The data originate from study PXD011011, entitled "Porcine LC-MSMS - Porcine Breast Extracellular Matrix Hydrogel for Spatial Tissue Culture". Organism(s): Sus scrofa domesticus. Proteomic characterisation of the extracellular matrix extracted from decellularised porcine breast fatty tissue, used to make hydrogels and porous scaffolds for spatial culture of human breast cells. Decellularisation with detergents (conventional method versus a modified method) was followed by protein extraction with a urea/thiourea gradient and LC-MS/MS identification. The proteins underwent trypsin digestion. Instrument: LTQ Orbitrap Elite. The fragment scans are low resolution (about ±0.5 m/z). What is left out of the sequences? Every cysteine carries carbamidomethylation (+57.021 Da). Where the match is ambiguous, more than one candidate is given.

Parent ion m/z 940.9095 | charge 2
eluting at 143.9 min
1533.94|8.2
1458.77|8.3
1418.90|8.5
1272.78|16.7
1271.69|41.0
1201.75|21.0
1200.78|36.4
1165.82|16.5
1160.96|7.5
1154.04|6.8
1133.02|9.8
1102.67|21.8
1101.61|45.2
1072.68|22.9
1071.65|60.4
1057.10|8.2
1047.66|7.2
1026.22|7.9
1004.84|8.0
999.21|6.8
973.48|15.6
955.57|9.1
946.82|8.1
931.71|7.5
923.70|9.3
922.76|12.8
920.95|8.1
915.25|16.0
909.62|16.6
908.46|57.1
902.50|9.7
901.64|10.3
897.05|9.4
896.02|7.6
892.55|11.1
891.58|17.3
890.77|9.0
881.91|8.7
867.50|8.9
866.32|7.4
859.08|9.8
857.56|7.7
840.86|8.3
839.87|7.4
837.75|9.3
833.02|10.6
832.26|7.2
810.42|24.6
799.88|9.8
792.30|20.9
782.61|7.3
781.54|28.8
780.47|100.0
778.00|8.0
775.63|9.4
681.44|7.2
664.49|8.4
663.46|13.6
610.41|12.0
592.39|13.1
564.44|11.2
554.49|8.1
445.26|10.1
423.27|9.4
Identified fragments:
* 423.27 = y3
* 445.26 = b4-H2O
* 554.49 = y4
* 592.39 = b5-H2O
* 610.41 = b5
* 663.46 = b6-H2O
* 681.44 = b6
* 780.47 = y6
* 781.54 = y6 13C
* 810.42 = b7
* 908.46 = y7
* 909.62 = y7 13C
* 955.57 = b8-H2O
* 973.48 = b8
* 1071.65 = y8
* 1072.68 = y8 13C
* 1101.61 = b9
* 1102.67 = b9 13C
* 1200.78 = y9
* 1201.75 = y9 13C
* 1271.69 = y10
* 1272.78 = y10 13C
* 1458.77 = b12
Possible identities: {"EAFDFAEYQPEMFEK": "very strong"}
Formula: C87H117N17O28S
Precursor mass error: +3.7 ppm
Matched intensity: 60%
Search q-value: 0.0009